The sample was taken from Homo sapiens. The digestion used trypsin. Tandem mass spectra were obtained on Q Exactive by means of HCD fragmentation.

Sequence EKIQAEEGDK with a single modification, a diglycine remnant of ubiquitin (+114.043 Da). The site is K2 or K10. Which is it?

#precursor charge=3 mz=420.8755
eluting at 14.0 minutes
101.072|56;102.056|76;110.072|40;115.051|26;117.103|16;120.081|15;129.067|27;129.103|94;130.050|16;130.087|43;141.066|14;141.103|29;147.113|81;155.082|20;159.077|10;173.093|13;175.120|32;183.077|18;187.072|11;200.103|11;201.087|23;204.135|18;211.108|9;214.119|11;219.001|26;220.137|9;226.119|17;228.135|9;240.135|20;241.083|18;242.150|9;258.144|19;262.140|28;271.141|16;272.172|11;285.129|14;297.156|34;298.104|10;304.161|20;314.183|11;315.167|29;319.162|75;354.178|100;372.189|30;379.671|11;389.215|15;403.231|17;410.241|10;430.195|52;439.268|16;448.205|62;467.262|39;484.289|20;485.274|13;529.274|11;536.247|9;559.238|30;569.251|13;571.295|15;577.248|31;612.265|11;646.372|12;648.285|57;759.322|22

y1 at 147.113, y3 at 319.162 and y4 at 448.205 can be explained by K2 but not by K10. K2 bears the modification, and the peptide is EK(+114.04)IQAEEGDK.

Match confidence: 99%
Assigned peaks:
101.07 Imm-Q
102.06 a1
129.10 y1-H2O
130.09 y1-NH3
147.11 y1
159.08 internal-EG-CO
173.09 internal-AE-CO
183.08 internal-AE-H2O
187.07 internal-EG
200.10 internal-QA
201.09 internal-AE
242.15 internal-IQ
262.14 y2
319.16 y3
354.18 b2-H2O
372.19 b2
379.67 y7-H2O++
430.20 y4-H2O
448.21 y4
467.26 b3-H2O
484.29 internal-K(+114.04)IQ
485.27 b3
559.24 y5-H2O
577.25 y5
648.29 y6
759.32 y7-NH3